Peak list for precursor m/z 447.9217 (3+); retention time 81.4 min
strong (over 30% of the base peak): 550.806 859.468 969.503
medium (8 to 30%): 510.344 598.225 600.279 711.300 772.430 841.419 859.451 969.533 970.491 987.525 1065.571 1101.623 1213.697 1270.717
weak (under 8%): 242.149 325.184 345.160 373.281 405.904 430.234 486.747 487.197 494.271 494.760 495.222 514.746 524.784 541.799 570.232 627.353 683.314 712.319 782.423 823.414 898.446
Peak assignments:
- y3, 373.281
- y4, 510.344
- y6, 772.430
- y7, 859.468
- y7²⁺, 430.234
- y8, 987.525
- y8²⁺, 494.271
- y9²⁺, 550.806
- y10, 1213.697
- y11, 1270.717
- b3, 242.149
- y8-H2O, 969.503
- y8-NH3, 970.491
- y9-H2O²⁺, 541.799
- y11-NH3²⁺, 627.353
- internal SFDH, 487.197
Putative peptide: AGLLQSFDHLLK
Confidence: 99%
Modified residues: none | Mass error: -1.5 ppm | Matched intensity: 63% | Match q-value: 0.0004 | Precursor neutral mass: 1340.743 Da | Order not shown by the fragments: F7-D8, L10-K12

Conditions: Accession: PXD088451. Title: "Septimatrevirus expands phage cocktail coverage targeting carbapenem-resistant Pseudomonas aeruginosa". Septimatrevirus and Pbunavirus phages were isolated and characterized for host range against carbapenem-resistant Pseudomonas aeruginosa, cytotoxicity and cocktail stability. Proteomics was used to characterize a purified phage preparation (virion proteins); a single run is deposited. Proteolysis: trypsin. Source instrument: timsTOF HT.